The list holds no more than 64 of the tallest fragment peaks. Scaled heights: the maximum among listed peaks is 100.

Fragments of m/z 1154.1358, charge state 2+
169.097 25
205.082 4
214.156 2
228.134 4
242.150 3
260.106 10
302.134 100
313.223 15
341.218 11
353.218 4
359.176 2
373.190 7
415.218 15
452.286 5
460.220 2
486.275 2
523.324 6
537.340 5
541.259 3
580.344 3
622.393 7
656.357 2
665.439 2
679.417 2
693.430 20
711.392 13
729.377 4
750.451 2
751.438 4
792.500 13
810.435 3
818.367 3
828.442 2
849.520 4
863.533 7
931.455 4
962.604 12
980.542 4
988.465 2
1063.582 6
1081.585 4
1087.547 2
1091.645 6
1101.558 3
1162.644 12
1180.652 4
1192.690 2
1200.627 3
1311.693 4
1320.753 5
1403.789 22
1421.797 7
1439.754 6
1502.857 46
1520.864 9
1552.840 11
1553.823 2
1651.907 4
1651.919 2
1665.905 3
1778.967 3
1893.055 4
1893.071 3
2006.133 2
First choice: LGGIPVGVVAVETQTVMQIIPAD
Reliability: very high
PTMs: none | Calculated monoisotopic mass: 2306.2556 Da | Precursor mass error: +0.6 ppm | Share of listed intensity explained: 75% | Bond coverage: 16 of 22 | Precursor neutral mass: 2306.257 Da | Order not shown by the fragments: L1-G3, P5-V6, G7-V8, Q18-I19, A22-D23
Fragment ions: y2 = 205.082 | y3 = 302.134 | y4 = 415.218 | y6 = 656.357 | b3 = 228.134 | b4 = 341.218 | b6 = 537.340 | b8 = 693.430 | b9 = 792.500 | b10 = 863.533 | b11 = 962.604 | b12 = 1091.645 | b13 = 1192.690 | b14 = 1320.753 | b15 = 1421.797 | b16 = 1520.864 | b17 = 1651.907 | b19 = 1893.055 | b20 = 2006.133 | b15-H2O = 1403.789 | b16-H2O = 1502.857 | a4 = 313.223 | a8 = 665.439 | internal-PA = 169.097 | internal-QI-CO = 214.156 | internal-QI = 242.150 | internal-MQ = 260.106 | internal-PVGV = 353.218 | internal-VMQ = 359.176 | internal-MQI = 373.190 | internal-QIIP = 452.286 | internal-QTVM = 460.220 | internal-MQII = 486.275 | internal-PVGVVA = 523.324

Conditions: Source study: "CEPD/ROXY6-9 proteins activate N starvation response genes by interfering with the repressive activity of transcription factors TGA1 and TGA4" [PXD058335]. Sample from Arabidopsis thaliana. Experimental condition: strain: Col-0; material: root; treatment: biotin 150 µM, 1 h; extract: streptavidin pull-down of biotinylated proteins. Proteins were subjected to digestion with trypsin. Measured on Q Exactive HF. These are deconvoluted peaks, so an ion of higher charge, the precursor included, can appear at its 1+ m/z.